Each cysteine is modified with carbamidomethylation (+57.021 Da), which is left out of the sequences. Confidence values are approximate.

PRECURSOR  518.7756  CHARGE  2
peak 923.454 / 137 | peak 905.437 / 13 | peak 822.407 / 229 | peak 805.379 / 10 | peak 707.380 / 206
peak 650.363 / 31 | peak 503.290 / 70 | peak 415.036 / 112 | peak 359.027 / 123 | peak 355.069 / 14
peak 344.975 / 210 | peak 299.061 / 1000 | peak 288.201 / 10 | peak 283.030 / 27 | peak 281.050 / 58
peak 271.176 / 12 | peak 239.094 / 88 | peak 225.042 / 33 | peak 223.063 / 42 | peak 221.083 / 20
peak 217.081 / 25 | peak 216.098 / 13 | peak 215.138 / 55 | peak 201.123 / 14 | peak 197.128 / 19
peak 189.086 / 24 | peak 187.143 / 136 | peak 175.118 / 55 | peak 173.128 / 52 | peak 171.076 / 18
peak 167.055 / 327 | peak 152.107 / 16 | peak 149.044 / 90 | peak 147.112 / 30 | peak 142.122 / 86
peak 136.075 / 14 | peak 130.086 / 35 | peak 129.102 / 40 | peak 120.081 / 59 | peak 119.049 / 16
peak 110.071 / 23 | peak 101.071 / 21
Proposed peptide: ITDGFSQLR
Posterior probability: 0.99
Modifications: none
Formula: C45H73N13O15
Precursor error: +1.7 ppm
Bonds covered: 7 of 8
Precursor neutral mass: 1035.537 Da
Annotated peaks:
- 101.071: imm Q
- 120.081: imm F
- 175.118: y1
- 187.143: a2
- 197.128: b2-H2O
- 215.138: b2
- 271.176: y2-NH3
- 288.201: y2
- 503.290: y4
- 650.363: y5
- 707.380: y6
- 805.379: y7-NH3
- 822.407: y7
- 905.437: y8-H2O
- 923.454: y8

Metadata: Organism of origin: Saccharomycopsis capsularis. Recorded for this sample: strain: CBS5638; material: cells; treatment: sporulation; time: 24 days; medium: YM agar. The protease used was trypsin. The peptides were measured on Q Exactive. Fragments with a clear isotope pattern were recalculated as singly charged ions.